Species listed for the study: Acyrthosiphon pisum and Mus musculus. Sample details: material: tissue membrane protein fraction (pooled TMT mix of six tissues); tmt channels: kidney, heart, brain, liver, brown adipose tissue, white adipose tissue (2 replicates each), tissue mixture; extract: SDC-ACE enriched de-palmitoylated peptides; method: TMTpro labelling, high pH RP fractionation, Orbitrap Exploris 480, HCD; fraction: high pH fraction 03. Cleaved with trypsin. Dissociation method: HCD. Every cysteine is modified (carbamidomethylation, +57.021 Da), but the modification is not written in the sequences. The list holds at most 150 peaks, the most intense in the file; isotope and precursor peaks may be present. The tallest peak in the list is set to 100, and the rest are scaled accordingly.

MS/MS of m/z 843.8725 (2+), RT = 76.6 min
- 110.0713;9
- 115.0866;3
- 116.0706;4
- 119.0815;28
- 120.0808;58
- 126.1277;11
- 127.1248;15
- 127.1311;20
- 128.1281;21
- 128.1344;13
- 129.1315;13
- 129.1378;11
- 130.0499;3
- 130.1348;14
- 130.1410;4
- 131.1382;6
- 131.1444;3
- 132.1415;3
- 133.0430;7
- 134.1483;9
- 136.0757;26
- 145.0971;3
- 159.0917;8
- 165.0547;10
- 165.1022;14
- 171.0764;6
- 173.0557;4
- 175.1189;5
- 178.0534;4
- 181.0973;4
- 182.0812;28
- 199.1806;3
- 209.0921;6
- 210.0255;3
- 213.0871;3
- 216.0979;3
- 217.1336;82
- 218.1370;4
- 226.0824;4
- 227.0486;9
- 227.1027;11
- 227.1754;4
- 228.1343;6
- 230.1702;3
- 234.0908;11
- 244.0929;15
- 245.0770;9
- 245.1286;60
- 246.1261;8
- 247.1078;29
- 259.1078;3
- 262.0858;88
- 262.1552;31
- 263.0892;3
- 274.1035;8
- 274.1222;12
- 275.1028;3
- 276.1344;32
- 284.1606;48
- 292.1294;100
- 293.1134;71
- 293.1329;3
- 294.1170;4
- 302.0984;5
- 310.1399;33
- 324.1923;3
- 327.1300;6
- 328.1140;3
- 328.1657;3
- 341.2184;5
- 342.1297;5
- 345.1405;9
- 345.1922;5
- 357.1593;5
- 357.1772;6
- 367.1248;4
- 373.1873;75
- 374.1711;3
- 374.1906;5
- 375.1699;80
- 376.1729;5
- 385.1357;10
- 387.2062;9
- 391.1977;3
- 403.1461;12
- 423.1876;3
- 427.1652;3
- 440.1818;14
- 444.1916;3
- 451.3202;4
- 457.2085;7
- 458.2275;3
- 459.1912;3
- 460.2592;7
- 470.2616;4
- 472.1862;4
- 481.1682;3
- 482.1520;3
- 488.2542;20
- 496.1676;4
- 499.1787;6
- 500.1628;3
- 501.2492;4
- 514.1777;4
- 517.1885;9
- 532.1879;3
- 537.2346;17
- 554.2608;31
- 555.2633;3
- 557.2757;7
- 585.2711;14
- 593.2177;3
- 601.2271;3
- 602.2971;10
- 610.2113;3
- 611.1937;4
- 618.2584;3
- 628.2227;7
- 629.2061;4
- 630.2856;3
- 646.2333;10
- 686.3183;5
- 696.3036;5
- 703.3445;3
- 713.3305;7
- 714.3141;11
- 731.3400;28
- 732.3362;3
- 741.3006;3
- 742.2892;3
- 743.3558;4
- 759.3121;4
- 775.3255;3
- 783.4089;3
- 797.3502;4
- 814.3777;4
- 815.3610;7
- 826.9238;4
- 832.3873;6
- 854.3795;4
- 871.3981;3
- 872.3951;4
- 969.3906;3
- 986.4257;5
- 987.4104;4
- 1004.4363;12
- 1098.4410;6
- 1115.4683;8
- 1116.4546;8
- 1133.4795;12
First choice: TCLLNETGDEPFQY
Assignment confidence: very high
Modifications: only the fixed ones
Formula: C73H107N17O27S
Monoisotopic mass: 1685.7243 Da
Error: +3.6 ppm
Bond coverage: 11 of 13
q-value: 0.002
Measured neutral mass: 1685.730 Da
Specificity: one end was not made by the enzyme
Order taken from the database: T1-C2, G8-D9
Annotation:
182.0812  y1
310.1399  y2
457.2085  y3
554.2608  y4
262.0858  b2
375.1699  b3
488.2542  b4
602.2971  b5
731.3400  b6
832.3873  b7
1004.4363  b9
1133.4795  b10
292.1294  y2-H2O
293.1134  y2-NH3
440.1818  y3-NH3
537.2346  y4-NH3
357.1593  b3-H2O
585.2711  b5-NH3
713.3305  b6-H2O
714.3141  b6-NH3
814.3777  b7-H2O
815.3610  b7-NH3
871.3981  b8-H2O
986.4257  b9-H2O
987.4104  b9-NH3
1115.4683  b10-H2O
1116.4546  b10-NH3
234.0908  a2
460.2592  a4
703.3445  a6
173.0557  internal GD
199.1806  internal LL-CO
209.0921  internal EP-H2O
216.0979  internal NE-CO
217.1336  internal PF-CO
226.0824  internal NE-H2O
227.1027  internal EP
227.1754  internal LL
228.1343  internal LN
244.0929  internal NE
245.0770  internal DE
245.1286  internal PF
246.1261  internal CL-CO
274.1035  internal TGD
274.1222  internal CL
276.1344  internal FQ
302.0984  internal GDE
327.1300  internal NET-H2O
341.2184  internal LLN
342.1297  internal DEP
345.1405  internal NET
357.1772  internal LNE
373.1873  internal PFQ
374.1711  internal EPF
387.2062  internal CLL
403.1461  internal ETGD
458.2275  internal LNET
470.2616  internal LLNE
501.2492  internal CLLN
120.0808  immonium F
133.0430  immonium C(cam)
136.0757  immonium Y
218.1370  internal PF-CO iso1
263.0892  b2 iso1
293.1329  y2-H2O iso1
294.1170  y2-NH3 iso1
374.1906  internal PFQ iso1
376.1729  b3 iso1
555.2633  y4 iso1